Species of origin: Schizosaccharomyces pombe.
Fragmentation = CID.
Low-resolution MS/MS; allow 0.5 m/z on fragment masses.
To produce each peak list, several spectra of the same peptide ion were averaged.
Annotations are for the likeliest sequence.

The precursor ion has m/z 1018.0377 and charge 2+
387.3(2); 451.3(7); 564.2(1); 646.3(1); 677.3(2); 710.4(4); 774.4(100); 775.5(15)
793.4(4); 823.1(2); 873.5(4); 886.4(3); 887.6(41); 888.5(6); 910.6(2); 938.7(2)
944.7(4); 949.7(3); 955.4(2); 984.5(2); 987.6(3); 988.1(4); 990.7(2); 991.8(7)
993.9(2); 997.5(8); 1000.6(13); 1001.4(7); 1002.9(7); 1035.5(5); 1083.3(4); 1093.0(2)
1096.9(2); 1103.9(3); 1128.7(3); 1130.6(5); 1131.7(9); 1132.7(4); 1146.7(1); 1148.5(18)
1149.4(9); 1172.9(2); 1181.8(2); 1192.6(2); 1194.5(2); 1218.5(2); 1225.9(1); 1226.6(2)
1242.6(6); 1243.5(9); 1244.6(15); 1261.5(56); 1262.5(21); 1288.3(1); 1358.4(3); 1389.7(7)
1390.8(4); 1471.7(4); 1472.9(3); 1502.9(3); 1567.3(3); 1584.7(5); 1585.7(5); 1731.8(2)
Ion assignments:
y_3 +M(+15.99)ER 451.3
y_4 +L 564.2
y_5 +L 677.3
y_6 +P 774.4
y_7 +L 887.6
y_8 +I 1000.6
y_9 +Q 1128.7
y_10 +N 1242.6
y_11 +F 1389.7
y_12 +L 1502.9
y_14 2+ +AA 823.1
b_7 646.3
b_8 +F 793.4
b_10 +NQ 1035.5
b_11 +I 1148.5
b_12 +L 1261.5
b_14 +PL 1471.7
b_15 +L 1584.7
b_16 +M(+15.99) 1731.8
b_11-H2O 1130.6
b_11-NH3 1131.7
b_12-H2O 1243.5
b_12-NH3 1244.6
y_6 M+1 775.5
y_7 M+1 888.5
y_8 M+1 1001.4
b_11-NH3 M+1 1132.7
b_11 M+1 1149.4
b_12 M+1 1262.5
y_11 M+1 1390.8
b_15 M+1 1585.7
Call: DFGAAALFNQILPLLM(+15.99)ER (high, 99%)
Modified residues: oxidation on M16; Residues whose order the peaks leave open: D1-A4, E17-R18